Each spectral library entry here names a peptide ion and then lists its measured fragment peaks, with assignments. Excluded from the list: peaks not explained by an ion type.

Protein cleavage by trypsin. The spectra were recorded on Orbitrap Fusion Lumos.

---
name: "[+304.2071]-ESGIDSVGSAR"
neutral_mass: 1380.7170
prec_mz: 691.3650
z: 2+
ms2:
  175.118: 139  # y(1)
  229.129: 45  # y(2)-NH3
  316.161: 40  # y(3)-NH3
  373.183: 62  # y(4)-NH3
  390.208: 46  # y(4)
  406.261: 45  # a(1)
  434.256: 141  # b(1)
  489.276: 38  # y(5)
  521.287: 43  # b(2)
  559.281: 37  # y(6)-NH3
  576.308: 999  # y(6)
  578.307: 67  # b(3)
  674.309: 28  # y(7)-NH3
  682.358: 111  # p-H2O++
  806.419: 333  # b(5)
  861.439: 64  # y(9)
  875.441: 88  # b(6)-H2O
  893.450: 127  # b(6)
  948.471: 263  # y(10)
  964.518: 30  # a(7)
  974.503: 32  # b(7)-H2O
  992.520: 44  # b(7)
  1049.540: 40  # b(8)
  1136.574: 27  # b(9)
Confidence: confident

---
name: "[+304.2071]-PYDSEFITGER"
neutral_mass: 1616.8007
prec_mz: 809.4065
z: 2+
ms2:
  175.119: 491  # y(1)
  305.214: 340  # cleaved tag
  344.155: 103  # y(3)-NH3
  361.182: 174  # y(3)
  445.204: 167  # y(4)-NH3
  462.229: 162  # y(4)
  537.333: 116  # a(2)
  565.330: 92  # b(2)
  575.314: 112  # y(5)
  680.356: 551  # b(3)
  722.380: 336  # y(6)
  896.433: 534  # b(5)
  938.457: 999  # y(8)
  1043.504: 245  # b(6)
  1053.478: 132  # y(9)
  1156.580: 92  # b(7)
  1157.588: 126  # b(7) isotope
  1216.543: 108  # y(10)
Confidence: confident

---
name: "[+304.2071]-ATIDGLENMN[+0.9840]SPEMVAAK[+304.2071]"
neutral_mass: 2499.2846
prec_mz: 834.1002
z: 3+
ms2:
  227.102: 320  # PE internal
  305.214: 107  # cleaved tag
  314.135: 106  # SPE internal
  358.142: 225  # PEM internal
  376.252: 134  # b(1)
  451.320: 643  # y(1)
  477.298: 119  # b(2)
  522.356: 711  # y(2)
  590.383: 189  # b(3)
  593.393: 999  # y(3)
  692.461: 415  # y(4)
  705.409: 348  # b(4)
  762.430: 523  # b(5)
  823.504: 131  # y(5)
  847.524: 118  # a(6)
  875.514: 461  # b(6)
  952.548: 76  # y(6)
  1004.557: 440  # b(7)
  1049.599: 183  # y(7)
  1118.600: 211  # b(8)
  1136.630: 84  # y(8)
  1249.638: 115  # b(9)
  1364.665: 226  # b(10)
  1433.686: 84  # b(11)-H2O
  1451.698: 194  # b(11)
Confidence: confident

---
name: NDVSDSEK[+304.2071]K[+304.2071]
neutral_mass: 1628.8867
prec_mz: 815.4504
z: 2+
ms2:
  230.077: 299  # b(2)
  305.215: 204  # cleaved tag
  329.145: 178  # b(3)
  451.320: 406  # y(1)
  550.352: 999  # y(4)++
  607.867: 119  # y(5)++
  651.381: 460  # y(6)++
  700.917: 776  # y(7)++
  758.429: 117  # y(8)++
  806.445: 362  # p-H2O++
  806.937: 454  # p-NH3++
  883.622: 100  # y(2)
  1099.695: 106  # y(4)
  1179.580: 246  # b(8)
  1214.724: 104  # y(5)
  1301.759: 243  # y(6)
Confidence: confident

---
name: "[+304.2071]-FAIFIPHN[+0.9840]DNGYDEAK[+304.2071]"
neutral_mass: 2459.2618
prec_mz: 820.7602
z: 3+
ms2:
  120.080: 133  # immonium F
  207.123: 93  # PH-CO internal
  235.118: 188  # PH internal
  305.214: 72  # cleaved tag
  451.318: 214  # y(1)
  452.282: 175  # b(1)
  465.172: 72  # PHN[+0.9840]D internal
  522.356: 155  # y(2)
  523.318: 327  # b(2)
  608.408: 65  # a(3)
  636.402: 624  # b(3)
  651.398: 138  # y(3)
  734.336: 76  # y(10)++
  734.838: 118  # y(10)++ isotope
  755.477: 107  # a(4)
  766.422: 205  # y(4)
  774.350: 56  # y(11)-NH3++
  782.861: 272  # y(11)++
  783.470: 999  # b(4)
  868.560: 71  # a(5)
  896.555: 545  # b(5)
  929.488: 45  # y(5)
  986.510: 103  # y(6)
  1100.552: 62  # y(7)
  1215.582: 109  # y(8)
  1313.571: 48  # y(9)-NH3
  1330.609: 183  # y(9)
  1467.675: 58  # y(10)
  1564.706: 151  # y(11)
Confidence: probable

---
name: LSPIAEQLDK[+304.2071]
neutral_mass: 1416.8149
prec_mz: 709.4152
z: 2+
ms2:
  183.149: 654  # PI-CO internal
  211.144: 378  # PI internal
  280.166: 234  # b(3)-H2O
  282.181: 340  # PIA internal
  298.176: 175  # b(3)
  305.215: 112  # cleaved tag
  329.146: 152  # AEQ internal
  369.213: 137  # SPIA internal
  411.224: 225  # PIAE internal
  451.321: 769  # y(1)
  539.282: 129  # PIAEQ internal
  566.348: 999  # y(2)
  679.431: 645  # y(3)
  789.481: 67  # y(4)-H2O
  790.466: 232  # y(4)-NH3
  807.490: 361  # y(4)
  918.524: 68  # y(5)-H2O
  936.532: 329  # y(5)
  1007.570: 401  # y(6)
Confidence: probable